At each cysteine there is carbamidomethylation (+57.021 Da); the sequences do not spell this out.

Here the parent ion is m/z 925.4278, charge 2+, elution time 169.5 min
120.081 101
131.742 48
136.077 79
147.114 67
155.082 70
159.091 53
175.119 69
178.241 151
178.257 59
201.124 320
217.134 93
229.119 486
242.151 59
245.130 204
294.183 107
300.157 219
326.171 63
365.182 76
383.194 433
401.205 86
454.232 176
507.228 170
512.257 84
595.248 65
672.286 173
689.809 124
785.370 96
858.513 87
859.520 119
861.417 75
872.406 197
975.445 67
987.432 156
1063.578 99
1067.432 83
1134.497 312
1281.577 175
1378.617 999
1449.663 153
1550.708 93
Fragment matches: [(147.114, "y1+"), (294.183, "y2+"), (512.257, "y4+"), (672.286, "y5+"), (785.370, "y6+"), (872.406, "y7+"), (987.432, "y8+"), (1134.497, "y9+"), (1281.577, "y10+"), (1378.617, "y11+"), (689.809, "y11++"), (1449.663, "y12+"), (1550.708, "y13+"), (229.119, "b2+"), (300.157, "b3+"), (401.205, "b4+"), (383.194, "b4-H2O+"), (454.232, "b5-H2O+"), (201.124, "a2+"), (217.134, "int PF-CO"), (245.130, "int PF"), (507.228, "int PFFD"), (120.081, "Imm-F")]
Best match: DLATAPFFDSLCSMFK - 0.99
Modified residues: only the fixed ones | Chemical formula: C84H124N18O25S2 | Share of listed intensity explained: 79% | Backbone bonds with an ion: 13 of 15 | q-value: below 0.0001 | From protein: Probable delta-1-pyrroline-5-carboxylate synthase (alh-13, P54889) | Protein's organism: Caenorhabditis elegans | Precursor neutral mass: 1848.841 Da

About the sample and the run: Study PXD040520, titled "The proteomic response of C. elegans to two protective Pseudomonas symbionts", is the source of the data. organism=Caenorhabditis elegans. Sample conditions: material: whole body; genotype: wild type; treatment: Escherichia coli OP50 (control); time: 12 h post L4 (young adult); medium: peptone-free medium plates. Proteins were subjected to digestion with trypsin. Spectra were recorded on Orbitrap Fusion Lumos using HCD fragmentation.